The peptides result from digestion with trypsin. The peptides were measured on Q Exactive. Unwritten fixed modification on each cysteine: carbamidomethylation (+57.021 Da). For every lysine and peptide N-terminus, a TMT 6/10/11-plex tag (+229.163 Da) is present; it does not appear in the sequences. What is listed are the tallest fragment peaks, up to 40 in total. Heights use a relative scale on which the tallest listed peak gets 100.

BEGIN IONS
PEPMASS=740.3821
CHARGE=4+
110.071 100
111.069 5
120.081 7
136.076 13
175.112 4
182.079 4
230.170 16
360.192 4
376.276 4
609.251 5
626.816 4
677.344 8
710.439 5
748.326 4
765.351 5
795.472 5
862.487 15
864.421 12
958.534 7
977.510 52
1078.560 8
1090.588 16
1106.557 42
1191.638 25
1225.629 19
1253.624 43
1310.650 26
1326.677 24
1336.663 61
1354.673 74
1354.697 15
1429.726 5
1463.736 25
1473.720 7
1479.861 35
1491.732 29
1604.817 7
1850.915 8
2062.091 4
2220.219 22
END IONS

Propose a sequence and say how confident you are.
CKDDEFTHLYTLIVRPDNTY, probability 0.99

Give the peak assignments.
110.07: immonium H
1354.67: b7
1336.66: b7-H2O
977.51: b4
1253.62: b6
1106.56: b5
1491.73: b8
1191.64: y10
1463.74: a8
1326.68: a7
1225.63: a6
230.17: intact tag
1090.59: y9
1354.70: y11
862.49: b3
136.08: immonium Y
864.42: y7
1850.92: b11-H2O
1078.56: a5
1473.72: b8-H2O
120.08: immonium F
1604.82: b9
609.25: y5
765.35: y6
182.08: y1
748.33: y6-NH3